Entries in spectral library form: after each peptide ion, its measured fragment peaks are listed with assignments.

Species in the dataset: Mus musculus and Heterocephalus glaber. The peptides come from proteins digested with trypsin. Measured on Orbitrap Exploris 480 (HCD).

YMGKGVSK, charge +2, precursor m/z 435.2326
120.08 0.18
129.10 0.27 <y1-H2O>
136.08 0.92 <Imm-Y>
219.11 0.58
227.93 0.74
234.15 0.16 <y2>
267.12 0.45 <a2>
280.98 0.08
295.11 0.09 <b2>
342.22 0.09 <GKGV internal>
390.24 0.19 <y4>
504.77 0.11
523.28 0.09
557.34 0.13 <y6-H2O>
575.35 1.00 <y6>
603.32 0.13
643.34 0.12
688.39 0.13 <y7-H2O>
706.38 0.55
Probability: 0.99

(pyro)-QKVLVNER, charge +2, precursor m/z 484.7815
110.07 0.04
110.63 0.03
120.08 0.03
129.10 0.23
143.58 0.02
147.11 0.03
159.61 0.03
175.12 0.15 <y1>
177.95 0.02
185.17 0.04 <VL-CO internal>
199.18 0.36
213.16 0.03 <VL internal>
222.12 0.10 <b2-H2O>
227.18 0.04
227.94 0.32
240.13 0.28 <b2>
244.09 0.03 <NE internal>
272.17 0.04
296.20 0.04
311.21 0.05 <a3>
321.19 0.12 <b3-H2O>
339.20 0.24 <b3>
353.22 0.04
383.17 0.03
418.20 0.24 <y3>
424.29 0.08 <a4>
452.29 0.09 <b4>
517.27 0.41 <y4>
523.36 0.03
617.31 0.05
630.36 0.59 <y5>
674.33 0.13
729.43 0.30 <y6>
743.34 1.00
826.02 0.03
856.43 0.06
Probability: 0.99

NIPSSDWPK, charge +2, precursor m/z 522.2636
110.07 0.20
129.10 0.31 <y1-H2O>
130.09 0.09 <y1-NH3>
147.11 0.08 <y1>
155.12 0.09
183.11 0.12
184.69 0.08
200.14 1.00 <a2>
204.58 0.06
227.94 0.88
228.13 0.08 <b2>
244.17 0.26 <y2>
291.02 0.08
298.34 0.08
373.56 0.07
387.15 0.27 <PSSD internal>
391.61 0.06
408.70 0.38 <y7²⁺>
430.25 0.13 <y3>
545.24 0.20
573.23 0.18 <PSSDW internal>
632.31 0.12 <y5>
719.34 0.26 <y6>
816.39 0.72 <y7>
898.56 0.08
Probability: 0.99